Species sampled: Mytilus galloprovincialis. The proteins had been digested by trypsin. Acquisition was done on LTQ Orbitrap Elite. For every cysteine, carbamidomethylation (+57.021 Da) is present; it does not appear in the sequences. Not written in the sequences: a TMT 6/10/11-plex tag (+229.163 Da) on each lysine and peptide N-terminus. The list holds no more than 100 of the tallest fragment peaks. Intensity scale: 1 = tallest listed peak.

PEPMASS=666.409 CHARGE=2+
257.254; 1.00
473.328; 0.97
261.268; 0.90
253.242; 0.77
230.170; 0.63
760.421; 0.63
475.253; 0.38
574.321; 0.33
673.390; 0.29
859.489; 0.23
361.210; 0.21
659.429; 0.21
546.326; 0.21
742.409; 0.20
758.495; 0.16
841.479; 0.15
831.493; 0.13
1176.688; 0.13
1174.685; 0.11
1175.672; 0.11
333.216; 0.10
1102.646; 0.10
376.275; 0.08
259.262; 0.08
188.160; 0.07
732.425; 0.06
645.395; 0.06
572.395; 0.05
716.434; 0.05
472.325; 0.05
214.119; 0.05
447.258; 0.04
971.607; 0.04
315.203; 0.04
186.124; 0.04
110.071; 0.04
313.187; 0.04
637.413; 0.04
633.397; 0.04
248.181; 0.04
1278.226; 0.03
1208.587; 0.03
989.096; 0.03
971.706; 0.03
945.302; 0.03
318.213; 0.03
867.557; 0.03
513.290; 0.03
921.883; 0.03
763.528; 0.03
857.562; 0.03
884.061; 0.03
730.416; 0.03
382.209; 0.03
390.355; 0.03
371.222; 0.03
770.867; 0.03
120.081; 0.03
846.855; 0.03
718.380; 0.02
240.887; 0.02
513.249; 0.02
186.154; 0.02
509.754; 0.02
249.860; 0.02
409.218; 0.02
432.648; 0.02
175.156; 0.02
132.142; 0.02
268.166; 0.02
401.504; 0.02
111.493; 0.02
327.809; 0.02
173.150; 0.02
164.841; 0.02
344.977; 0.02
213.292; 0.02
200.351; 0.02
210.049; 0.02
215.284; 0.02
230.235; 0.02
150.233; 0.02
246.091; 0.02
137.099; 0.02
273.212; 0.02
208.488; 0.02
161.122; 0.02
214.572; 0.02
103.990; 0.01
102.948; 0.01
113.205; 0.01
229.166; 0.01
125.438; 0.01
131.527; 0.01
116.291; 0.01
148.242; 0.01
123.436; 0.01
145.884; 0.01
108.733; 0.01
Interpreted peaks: {"y1 +K": 376.275, "y2 +P": 473.328, "y3 +V": 572.395, "y4 +S": 659.429, "y5 +V": 758.495, "y6 +V": 857.562, "y7 +N": 971.607, "b1 +M": 361.210, "b2 +N": 475.253, "b3 +V": 574.321, "b4 +V": 673.390, "b5 +S": 760.421, "b6 +V": 859.489, "b5-H2O": 742.409, "b6-H2O": 841.479, "a1": 333.216, "a2": 447.258, "a3": 546.326, "a4": 645.395, "a5": 732.425, "a6": 831.493, "int NV-CO": 186.124, "int NV": 214.119, "int NVV": 313.187, "cleaved tag": 230.170}
Rank 1: MNVVSVPK (confidence 99%)
PTMs: only the fixed ones | Elemental formula: C54[13C]8H108N12[15N]2O15S | Calculated monoisotopic mass: 1330.8048 Da | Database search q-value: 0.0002 | Protein: Advillin (MGAL_10B091153, A0A8B6C2D1) | Residues: 28-35 | Species: Mytilus galloprovincialis | Order taken from the database: none